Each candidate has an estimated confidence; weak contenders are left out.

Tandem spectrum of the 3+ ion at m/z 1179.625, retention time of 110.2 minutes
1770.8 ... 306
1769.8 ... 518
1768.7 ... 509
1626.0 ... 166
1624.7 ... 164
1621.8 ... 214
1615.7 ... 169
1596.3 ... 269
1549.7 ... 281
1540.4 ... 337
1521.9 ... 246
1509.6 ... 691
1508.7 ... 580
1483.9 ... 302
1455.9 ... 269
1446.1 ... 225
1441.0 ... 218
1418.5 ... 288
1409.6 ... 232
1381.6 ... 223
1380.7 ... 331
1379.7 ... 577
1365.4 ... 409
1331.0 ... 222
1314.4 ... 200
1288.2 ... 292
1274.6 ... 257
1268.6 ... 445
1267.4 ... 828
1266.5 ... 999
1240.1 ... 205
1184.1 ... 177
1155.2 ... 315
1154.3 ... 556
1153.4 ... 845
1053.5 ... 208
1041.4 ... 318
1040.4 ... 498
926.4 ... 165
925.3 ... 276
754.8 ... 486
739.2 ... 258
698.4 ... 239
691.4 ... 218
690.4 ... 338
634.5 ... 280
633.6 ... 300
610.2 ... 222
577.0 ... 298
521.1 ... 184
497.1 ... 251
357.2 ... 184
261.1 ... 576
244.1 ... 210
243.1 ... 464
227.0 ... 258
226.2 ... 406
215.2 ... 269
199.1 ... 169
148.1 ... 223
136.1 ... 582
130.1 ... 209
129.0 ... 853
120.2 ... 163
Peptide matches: no reliable match

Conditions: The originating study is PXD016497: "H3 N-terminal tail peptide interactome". Derived from Xenopus laevis. Streptavidin beads carrying biotinylated H3.3 tail peptides incubated with interphase or mitotic egg extracts, washed, on-bead trypsin/LysC digestion, C18 StageTip desalting; RSLCnano nanoLC coupled to an Orbitrap Fusion Tribrid; Sequest HF search (Proteome Discoverer). Experimental condition: material: egg extract; extract: biotinylated H3.3 N-terminal tail peptide pull-down, streptavidin beads. Protease: trypsin. The fragmentation method was HCD. Expect fragment mass errors of up to 0.5 m/z.